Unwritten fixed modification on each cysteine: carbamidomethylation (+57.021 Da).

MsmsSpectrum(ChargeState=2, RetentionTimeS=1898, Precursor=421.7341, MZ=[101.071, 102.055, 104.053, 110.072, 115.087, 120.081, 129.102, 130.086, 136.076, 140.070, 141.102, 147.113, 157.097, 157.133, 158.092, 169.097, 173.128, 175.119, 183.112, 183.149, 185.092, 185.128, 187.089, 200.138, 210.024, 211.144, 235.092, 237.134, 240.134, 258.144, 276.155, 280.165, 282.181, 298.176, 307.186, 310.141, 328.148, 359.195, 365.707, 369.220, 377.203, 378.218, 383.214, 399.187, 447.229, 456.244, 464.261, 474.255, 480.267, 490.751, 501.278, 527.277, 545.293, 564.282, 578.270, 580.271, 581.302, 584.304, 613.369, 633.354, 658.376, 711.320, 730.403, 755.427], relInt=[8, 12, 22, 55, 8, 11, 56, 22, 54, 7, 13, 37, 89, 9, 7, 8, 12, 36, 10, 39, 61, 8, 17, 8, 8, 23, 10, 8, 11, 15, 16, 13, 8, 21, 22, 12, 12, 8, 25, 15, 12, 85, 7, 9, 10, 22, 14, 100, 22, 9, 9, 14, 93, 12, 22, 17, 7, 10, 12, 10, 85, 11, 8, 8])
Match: SPLAPTEK [near certain, 99%]
PTMs: none | Precursor error: -1.1 ppm | Explained intensity: 63% | Backbone bonds with an ion: 7 of 7 | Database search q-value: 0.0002 | Organism: Mus musculus
Matched peaks: 147.113: y_1, 276.155: y_2, 377.203: y_3, 474.255: y_4, 545.293: y_5, 658.376: y_6, 755.427: y_7, 378.218: y_7^2+, 185.092: b_2, 298.176: b_3, 129.102: y_1-H2O, 130.086: y_1-NH3, 258.144: y_2-H2O, 359.195: y_3-H2O, 456.244: y_4-H2O, 527.277: y_5-H2O, 280.165: b_3-H2O, 157.097: a_2, 141.102: internal-AP-CO, 157.133: internal-LA-CO, 169.097: internal-AP, 183.149: internal-PL-CO, 185.128: internal-LA, 211.144: internal-PL, 282.181: internal-PLA, 310.141: internal-PTE-H2O, 328.148: internal-PTE, 399.187: internal-APTE, 102.055: imm(E)

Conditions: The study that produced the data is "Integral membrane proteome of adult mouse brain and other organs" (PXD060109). This sample is of Mus musculus origin. Recorded for this sample: genotype: wild type; material: intestine; extract: integral membrane fraction (carbonate-extracted); time: adult. The proteins had been digested by trypsin.